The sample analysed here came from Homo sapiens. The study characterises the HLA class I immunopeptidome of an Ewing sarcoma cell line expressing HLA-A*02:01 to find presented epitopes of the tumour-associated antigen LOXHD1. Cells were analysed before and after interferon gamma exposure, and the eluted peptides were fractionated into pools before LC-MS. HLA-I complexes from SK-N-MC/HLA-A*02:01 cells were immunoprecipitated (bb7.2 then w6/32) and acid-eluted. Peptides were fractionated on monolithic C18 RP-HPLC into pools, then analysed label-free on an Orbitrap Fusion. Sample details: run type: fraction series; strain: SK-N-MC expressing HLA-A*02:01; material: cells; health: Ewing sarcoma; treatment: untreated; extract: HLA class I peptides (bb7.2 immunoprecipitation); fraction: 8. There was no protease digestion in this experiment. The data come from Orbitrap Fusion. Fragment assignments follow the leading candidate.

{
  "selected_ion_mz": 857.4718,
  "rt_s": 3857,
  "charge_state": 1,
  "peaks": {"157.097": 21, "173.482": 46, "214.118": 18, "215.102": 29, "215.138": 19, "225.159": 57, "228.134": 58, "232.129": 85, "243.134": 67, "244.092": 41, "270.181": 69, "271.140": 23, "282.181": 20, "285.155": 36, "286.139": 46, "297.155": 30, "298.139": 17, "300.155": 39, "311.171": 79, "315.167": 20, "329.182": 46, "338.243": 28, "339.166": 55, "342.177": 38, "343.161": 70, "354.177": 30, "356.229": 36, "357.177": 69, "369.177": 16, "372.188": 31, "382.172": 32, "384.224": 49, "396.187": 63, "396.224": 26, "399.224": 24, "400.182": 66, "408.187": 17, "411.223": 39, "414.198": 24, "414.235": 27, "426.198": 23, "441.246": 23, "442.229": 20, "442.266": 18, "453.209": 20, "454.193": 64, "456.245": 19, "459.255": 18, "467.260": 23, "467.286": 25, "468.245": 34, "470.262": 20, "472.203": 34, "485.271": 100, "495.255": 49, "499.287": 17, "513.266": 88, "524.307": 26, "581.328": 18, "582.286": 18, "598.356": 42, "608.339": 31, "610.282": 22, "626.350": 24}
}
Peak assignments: 232.129 = y2 +NV; 459.255 = y5 +GGL; 157.097 = b2 +GV; 270.181 = b3 +I; 399.224 = b4 +E; 456.245 = b5 +G; 513.266 = b6 +G; 626.350 = b7 +L; 214.118 = y2-H2O; 384.224 = y4-H2O; 442.229 = y5-NH3; 495.255 = b6-H2O; 608.339 = b7-H2O; 485.271 = a6; 598.356 = a7
Peptide: GVIEGGLNV
Chance of being right: 98%
Mods: none
Formula: C37H64N10O13
Share of listed intensity explained: 28%
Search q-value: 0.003
Residues whose order the peaks leave open: G1-V2, N8-V9